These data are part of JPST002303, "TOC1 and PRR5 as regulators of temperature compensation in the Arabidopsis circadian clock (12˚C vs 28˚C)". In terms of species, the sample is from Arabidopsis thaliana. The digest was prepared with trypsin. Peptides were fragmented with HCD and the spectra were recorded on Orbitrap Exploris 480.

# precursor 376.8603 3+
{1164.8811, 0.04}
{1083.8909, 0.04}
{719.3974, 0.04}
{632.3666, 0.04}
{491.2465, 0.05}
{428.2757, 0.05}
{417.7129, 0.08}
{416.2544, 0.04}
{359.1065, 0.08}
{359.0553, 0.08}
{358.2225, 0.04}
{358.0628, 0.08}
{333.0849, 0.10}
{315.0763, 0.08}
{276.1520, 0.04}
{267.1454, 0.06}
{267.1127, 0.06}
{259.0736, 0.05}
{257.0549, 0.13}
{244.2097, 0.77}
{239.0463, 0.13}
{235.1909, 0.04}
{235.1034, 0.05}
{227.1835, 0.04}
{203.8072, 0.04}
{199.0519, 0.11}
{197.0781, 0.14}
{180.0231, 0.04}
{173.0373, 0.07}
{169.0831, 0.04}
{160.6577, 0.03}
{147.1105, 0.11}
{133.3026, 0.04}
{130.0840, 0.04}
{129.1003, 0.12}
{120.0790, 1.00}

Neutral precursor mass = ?
1127.559 Da, the result of (m/z minus 1.00728) times 3.

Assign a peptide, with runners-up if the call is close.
{"FFDSSRLEK": "confident, 99%"}

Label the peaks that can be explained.
120.0790 = imm. F; 129.1003 = y1-H2O; 147.1105 = y1; 417.7129 = y7++; 267.1454 = a2; 491.2465 = y8++; 719.3974 = y6; 130.0840 = y1-NH3; 632.3666 = y5; 276.1520 = y2

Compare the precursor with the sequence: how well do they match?
Theoretical m/z 376.8610; mass error -1.8 ppm.